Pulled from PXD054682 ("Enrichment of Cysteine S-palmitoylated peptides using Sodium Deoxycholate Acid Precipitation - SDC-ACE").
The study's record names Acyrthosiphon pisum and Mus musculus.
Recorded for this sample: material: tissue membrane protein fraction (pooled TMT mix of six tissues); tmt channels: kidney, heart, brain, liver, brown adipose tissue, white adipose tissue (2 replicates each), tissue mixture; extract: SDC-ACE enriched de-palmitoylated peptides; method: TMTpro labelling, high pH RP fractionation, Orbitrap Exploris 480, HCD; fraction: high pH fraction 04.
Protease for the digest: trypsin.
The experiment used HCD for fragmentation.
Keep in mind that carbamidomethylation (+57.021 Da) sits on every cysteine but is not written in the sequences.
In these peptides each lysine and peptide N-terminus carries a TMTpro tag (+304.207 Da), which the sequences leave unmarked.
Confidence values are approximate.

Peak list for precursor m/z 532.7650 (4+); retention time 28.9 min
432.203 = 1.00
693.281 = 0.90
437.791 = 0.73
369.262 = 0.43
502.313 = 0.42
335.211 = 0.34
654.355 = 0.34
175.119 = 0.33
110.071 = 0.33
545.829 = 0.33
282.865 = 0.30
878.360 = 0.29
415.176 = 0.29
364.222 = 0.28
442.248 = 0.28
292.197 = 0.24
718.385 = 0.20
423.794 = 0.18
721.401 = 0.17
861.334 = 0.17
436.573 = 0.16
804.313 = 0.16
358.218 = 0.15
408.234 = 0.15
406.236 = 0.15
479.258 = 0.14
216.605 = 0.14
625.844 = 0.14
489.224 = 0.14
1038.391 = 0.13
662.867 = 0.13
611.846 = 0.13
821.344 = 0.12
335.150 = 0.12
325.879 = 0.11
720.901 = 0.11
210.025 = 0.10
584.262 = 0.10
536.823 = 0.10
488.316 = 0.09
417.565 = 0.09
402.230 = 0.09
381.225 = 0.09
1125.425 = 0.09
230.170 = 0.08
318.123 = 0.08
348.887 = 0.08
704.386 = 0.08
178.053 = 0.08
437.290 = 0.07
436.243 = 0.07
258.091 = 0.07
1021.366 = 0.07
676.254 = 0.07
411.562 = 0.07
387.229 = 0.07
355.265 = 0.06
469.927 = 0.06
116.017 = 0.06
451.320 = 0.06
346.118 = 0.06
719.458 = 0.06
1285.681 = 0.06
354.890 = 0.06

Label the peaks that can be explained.
175.119 = y(1) +R, 335.150 = y(2) +C, 432.203 = y(3) +P, 216.605 = y(3)^2, 693.281 = y(5) +CT, 821.344 = y(6) +Q, 878.360 = y(7) +G, 1038.391 = y(8) +C, 1125.425 = y(9) +S, 369.262 = b(1)^2 +K, 437.791 = b(2)^2 +H, 292.197 = b(2)^3, 502.313 = b(3)^2 +E, 335.211 = b(3)^3, 545.829 = b(4)^2 +S, 364.222 = b(4)^3, 625.844 = b(5)^2 +C, 417.565 = b(5)^3, 654.355 = b(6)^2 +G, 436.573 = b(6)^3, 718.385 = b(7)^2 +Q, 479.258 = b(7)^3, 318.123 = y(2)-NH3, 415.176 = y(3)-NH3, 676.254 = y(5)-NH3, 804.313 = y(6)-NH3, 861.334 = y(7)-NH3, 1021.366 = y(8)-NH3, 536.823 = b(4)-H2O^2, 258.091 = int PC, 346.118 = int CGQ, 110.071 = immonium H

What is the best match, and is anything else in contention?
KHESCGQCTPCR
Match probability: 0.99